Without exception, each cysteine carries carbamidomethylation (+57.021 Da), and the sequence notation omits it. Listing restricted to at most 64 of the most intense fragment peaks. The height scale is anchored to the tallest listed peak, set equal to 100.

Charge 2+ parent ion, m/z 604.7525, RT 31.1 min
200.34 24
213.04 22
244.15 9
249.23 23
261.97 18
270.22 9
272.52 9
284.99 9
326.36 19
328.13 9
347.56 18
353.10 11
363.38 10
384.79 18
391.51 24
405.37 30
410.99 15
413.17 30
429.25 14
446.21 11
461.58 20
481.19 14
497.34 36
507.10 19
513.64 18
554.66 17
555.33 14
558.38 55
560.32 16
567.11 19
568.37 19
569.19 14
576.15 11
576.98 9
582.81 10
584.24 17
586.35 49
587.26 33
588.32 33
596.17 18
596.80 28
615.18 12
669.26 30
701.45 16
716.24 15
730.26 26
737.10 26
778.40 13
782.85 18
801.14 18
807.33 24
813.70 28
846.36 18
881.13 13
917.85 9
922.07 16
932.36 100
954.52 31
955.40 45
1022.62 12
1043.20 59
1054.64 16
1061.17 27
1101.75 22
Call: VEVTEGDAMEE (very strong)
PTMs: none
Calculated monoisotopic mass: 1207.4914 Da
Matched intensity: 18%
Backbone bonds with an ion: 7 of 10
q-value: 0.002
Organism: Oryza sativa
Residues the ladder does not order: V1-V3
Marked peaks:
881.13,y8
328.13,b3
429.25,b4
558.38,b5
615.18,b6
730.26,b7
801.14,b8
932.36,b9
576.15,y5-H2O

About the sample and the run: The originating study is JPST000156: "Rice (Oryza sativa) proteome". The analysed material came from Oryza sativa. Sample details: material: undifferentiated cultured cells; extract: tryptic digest; fraction: SCX flow-through. The peptides come from proteins digested with trypsin. Fragmentation by CID; spectra measured on LTQ Orbitrap. Low-resolution MS/MS; allow 0.5 m/z on fragment masses.